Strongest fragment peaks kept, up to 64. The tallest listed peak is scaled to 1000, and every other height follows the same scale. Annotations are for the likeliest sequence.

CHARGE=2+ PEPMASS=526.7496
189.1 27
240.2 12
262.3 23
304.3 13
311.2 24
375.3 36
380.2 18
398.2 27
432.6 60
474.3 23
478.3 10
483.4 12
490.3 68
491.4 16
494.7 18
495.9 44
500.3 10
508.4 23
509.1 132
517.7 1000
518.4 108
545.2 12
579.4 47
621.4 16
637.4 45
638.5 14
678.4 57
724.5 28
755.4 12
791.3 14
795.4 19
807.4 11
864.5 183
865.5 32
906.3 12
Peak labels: 189.1 -> b2 | 262.3 -> y2 | 474.3 -> b5 | 517.7 -> precursor-H2O++ | 579.4 -> y5 | 621.4 -> b6 | 864.5 -> y8 | 865.5 -> y8 iso1
Interpretation: STGEVM[+15.9949]GLDK
Chance of being right: 0.99
PTMs: oxidation on M6; Chemical formula: C42H73N11O18S; Error: -0.9 ppm; Backbone bonds with an ion: 4 of 9; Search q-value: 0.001; Residues whose order the peaks leave open: S1-T2, G3-V5, G7-L8, D9-K10

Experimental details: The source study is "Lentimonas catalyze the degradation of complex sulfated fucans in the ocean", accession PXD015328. The sample: organism: Lentimonas sp; material: cells; extract: soluble proteins, in-gel tryptic digest. The proteins had been digested by trypsin. Recorded with CID fragmentation (instrument: LTQ Orbitrap). Fragment tolerance: 0.5 m/z.